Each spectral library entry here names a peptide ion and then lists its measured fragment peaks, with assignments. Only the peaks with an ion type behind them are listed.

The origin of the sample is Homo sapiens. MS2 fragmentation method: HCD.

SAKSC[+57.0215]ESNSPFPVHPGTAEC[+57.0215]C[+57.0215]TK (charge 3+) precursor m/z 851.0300
110.071 28 H immonium
120.080 5 F immonium
129.102 13 y1-18
131.081 14 a2
133.043 11 C(cam) immonium
147.112 5 y1
159.076 5 b2
202.081 5 internal-SN
217.132 14 internal-PF-28
220.074 23 internal-SC[+57.0215]-28
235.118 5 internal-HP
245.127 13 internal-PF
248.069 90 internal-SC[+57.0215]
289.112 5 internal-SNS
290.078 9 internal-C[+57.0215]E
334.186 17 internal-PVH
377.111 35 internal-SC[+57.0215]E
441.251 5 internal-PFPV
464.143 9 internal-SC[+57.0215]ES
512.214 9 y9^2
568.223 8 y4
571.739 8 y10-18^2
578.303 16 internal-PFPVH
580.740 21 y10^2
678.803 69 y12^2
752.341 15 y13^2
800.865 70 y14^2
835.372 5 y15-18^2
844.380 39 y15^2
892.888 9 y16-17^2
893.388 14 y16-17^2 iso1
901.400 16 y16^2
926.371 11 y8
935.914 5 y17-18^2
936.409 10 y17-17^2
944.916 35 y17^2
945.414 49 y17^2 iso1
1000.424 10 y18-18^2
1009.442 34 y18^2
1023.419 100 y9
1160.480 17 y10
1356.595 19 y12
Match probability: 90%

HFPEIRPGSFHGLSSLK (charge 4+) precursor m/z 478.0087
110.072 100 H immonium
120.081 19 F immonium
129.103 33 y1-18
130.086 32 y1-17
147.113 35 y1
257.140 69 a2
260.196 6 y2
285.135 100 b2
371.218 19 y7^2
434.262 13 y4
454.897 23 b12^3
466.935 22 y13^3
467.268 27 y13^3 iso1
542.301 46 y15^3
547.340 6 y5
565.305 7 y11^2
584.802 40 b10^2
604.369 40 y6
699.893 6 y13^2
764.416 6 y14^2
764.919 6 y14^2 iso1
812.947 14 y15^2
Match probability: 99%

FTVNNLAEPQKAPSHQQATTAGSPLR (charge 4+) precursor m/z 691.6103
110.071 8 H immonium
120.081 100 F immonium
175.119 13 y1
200.139 7 internal-KA
203.102 6 internal-TT
214.118 9 internal-VN
221.128 50 a2
226.118 11 internal-PQ
228.134 7 y4-17^2
229.092 16 internal-NN
231.112 25 b2-18
249.122 34 b2
328.163 10 internal-VNN
330.181 7 b3-18
342.176 11 internal-NNL
354.213 10 internal-PQK
385.256 6 y3
425.252 8 internal-PQKA
529.309 14 y5
556.296 6 y11-18^2
600.345 11 y6
625.668 14 y18^3
633.830 6 y12^2
701.393 13 y7
725.870 14 y14^2
761.387 9 y15^2
802.439 17 y8
806.079 8 y23^3
806.415 14 y23^3 iso1
825.437 10 y16^2
839.105 9 y24^3
873.476 18 y9
937.992 43 y18^2
993.507 6 y19-18^2
1001.535 16 y10
1038.031 13 y20^2
1129.596 6 y11
1450.734 13 y14
Match probability: 99%

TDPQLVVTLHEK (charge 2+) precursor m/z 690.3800
110.071 25 H immonium
129.102 23 y1-18
130.086 5 y1-17
147.112 8 y1
173.128 5 internal-VT-28
189.087 7 a2
198.123 14 internal-PQ-28
201.123 4 internal-VT
217.081 13 b2
226.118 100 internal-PQ
239.114 6 internal-HE-28
258.144 8 y2-18
267.109 7 internal-HE
276.155 9 y2
339.202 35 internal-PQL
413.213 28 y3
438.271 13 internal-PQLV
442.192 8 b4
524.809 9 y9-18^2
525.306 11 y9-17^2
526.303 7 y4
555.276 11 b5
582.342 54 y10^2
627.344 22 y5
726.414 39 y6
825.483 49 y7
938.565 55 y8
1049.596 7 y9-17
1066.629 8 y9
1163.674 9 y10
Match probability: 99%